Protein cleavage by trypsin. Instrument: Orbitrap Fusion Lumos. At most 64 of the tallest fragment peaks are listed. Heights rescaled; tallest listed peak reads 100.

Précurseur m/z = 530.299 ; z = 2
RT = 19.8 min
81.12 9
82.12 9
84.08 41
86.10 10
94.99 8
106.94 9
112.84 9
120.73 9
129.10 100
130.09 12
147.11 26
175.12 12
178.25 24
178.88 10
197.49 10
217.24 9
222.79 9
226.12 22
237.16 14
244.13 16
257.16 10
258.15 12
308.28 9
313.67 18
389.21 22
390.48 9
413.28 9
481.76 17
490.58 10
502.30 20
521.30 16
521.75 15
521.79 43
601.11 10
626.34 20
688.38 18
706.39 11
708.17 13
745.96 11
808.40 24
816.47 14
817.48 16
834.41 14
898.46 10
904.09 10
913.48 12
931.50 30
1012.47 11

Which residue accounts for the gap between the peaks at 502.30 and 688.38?
For a gap of 186.08, the match is tryptophan (W), with residue mass 186.08.

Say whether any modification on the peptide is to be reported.
No, there is none to report.

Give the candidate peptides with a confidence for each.
1. KDKWLNQK | near certain, 99%

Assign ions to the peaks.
[(129.10, "y1-H2O"), (521.79, "precursor-NH3++"), (84.08, "imm K-NH3"), (931.50, "y7"), (147.11, "y1"), (389.21, "y3"), (226.12, "b2-H2O"), (502.30, "y4"), (688.38, "y5"), (521.30, "precursor-H2O++"), (244.13, "b2"), (816.47, "y6"), (258.15, "y2-NH3"), (130.09, "y1-NH3"), (913.48, "b7"), (86.10, "imm L/I"), (257.16, "y2-H2O")]

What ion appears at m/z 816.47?
m/z 816.47 = y6; the last 6 residues (KWLNQK), charge 1+.

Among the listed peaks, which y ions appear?
y1, y3, y4, y5, y6 and y7.